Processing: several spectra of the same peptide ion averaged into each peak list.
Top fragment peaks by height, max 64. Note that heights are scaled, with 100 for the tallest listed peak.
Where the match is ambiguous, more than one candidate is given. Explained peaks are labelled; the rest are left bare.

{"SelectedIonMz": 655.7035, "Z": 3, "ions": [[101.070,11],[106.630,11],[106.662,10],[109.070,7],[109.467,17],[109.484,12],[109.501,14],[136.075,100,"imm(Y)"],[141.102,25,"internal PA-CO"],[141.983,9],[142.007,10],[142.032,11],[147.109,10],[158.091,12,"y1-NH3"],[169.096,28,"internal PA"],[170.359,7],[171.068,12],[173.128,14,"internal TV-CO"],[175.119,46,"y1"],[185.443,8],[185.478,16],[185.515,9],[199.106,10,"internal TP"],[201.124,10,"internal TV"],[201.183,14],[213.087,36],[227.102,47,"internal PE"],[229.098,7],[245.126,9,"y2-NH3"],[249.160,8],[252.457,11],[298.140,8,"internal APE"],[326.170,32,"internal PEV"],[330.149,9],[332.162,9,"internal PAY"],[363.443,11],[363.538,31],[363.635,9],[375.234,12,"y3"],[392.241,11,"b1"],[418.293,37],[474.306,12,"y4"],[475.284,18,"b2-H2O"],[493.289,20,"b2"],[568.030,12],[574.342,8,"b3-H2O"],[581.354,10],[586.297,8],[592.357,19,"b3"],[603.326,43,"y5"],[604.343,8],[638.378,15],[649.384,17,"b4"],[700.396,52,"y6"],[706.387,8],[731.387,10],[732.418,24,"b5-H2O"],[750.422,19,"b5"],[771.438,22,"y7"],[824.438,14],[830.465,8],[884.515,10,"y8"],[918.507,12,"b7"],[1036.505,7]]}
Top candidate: [iTRAQ8plex]-STVGTPAYIAPEVLSR
Chance of being right: 0.99
Mods: an iTRAQ 8-plex tag on the N-terminus; Share of listed intensity explained: 59%

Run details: The sample is from Arabidopsis thaliana. Fragmentation = HCD.